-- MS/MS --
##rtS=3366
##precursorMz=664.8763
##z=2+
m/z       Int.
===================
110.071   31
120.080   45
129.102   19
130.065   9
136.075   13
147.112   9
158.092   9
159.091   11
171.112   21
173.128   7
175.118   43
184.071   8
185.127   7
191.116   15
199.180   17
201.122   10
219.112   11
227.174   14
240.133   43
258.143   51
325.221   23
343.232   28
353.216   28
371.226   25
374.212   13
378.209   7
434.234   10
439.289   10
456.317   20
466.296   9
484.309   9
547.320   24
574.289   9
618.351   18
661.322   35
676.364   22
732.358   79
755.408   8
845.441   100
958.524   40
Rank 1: LGSLIIASAEQAR (prob. 0.99)
Elemental formula: C57H101N17O19; Calculated monoisotopic mass: 1327.7460 Da; Precursor mass error: -6.0 ppm; Bond coverage: 9 of 12; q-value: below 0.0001; From protein: Methylenetetrahydrofolate--tRNA-(uracil-5-)-methyltransferase TrmFO (trmFO, A0A0K2G6Q1); Stretches of unproven order: L1-G2, A9-E10, Q11-A12
Fragment annotation: 158.09 = y1-NH3, 171.11 = b2, 173.13 = int(SL-CO), 175.12 = y1, 185.13 = int(IA), 199.18 = int(LI-CO), 201.12 = int(SL), 227.17 = int(LI), 240.13 = b3-H2O, 258.14 = b3, 343.23 = a4, 353.22 = b4-H2O, 371.23 = b4, 374.21 = y3, 456.32 = a5, 466.30 = b5-H2O, 484.31 = b5, 574.29 = y5, 661.32 = y6, 732.36 = y7, 845.44 = y8, 958.52 = y9

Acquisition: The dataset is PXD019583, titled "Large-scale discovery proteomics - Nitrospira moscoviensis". In terms of species, the sample is from Nitrospira moscoviensis. Sample details: run type: fraction series; strain: M-1; genome: NZ_CP011801.1; material: cells; medium: NOB mineral salts medium with nitrite; setting: membrane bioreactor, steady state; extract: soluble protein fraction, high pH reversed-phase fractionated; fraction: high pH fraction 6. Peptides were produced with trypsin as the protease. Spectra from Q Exactive.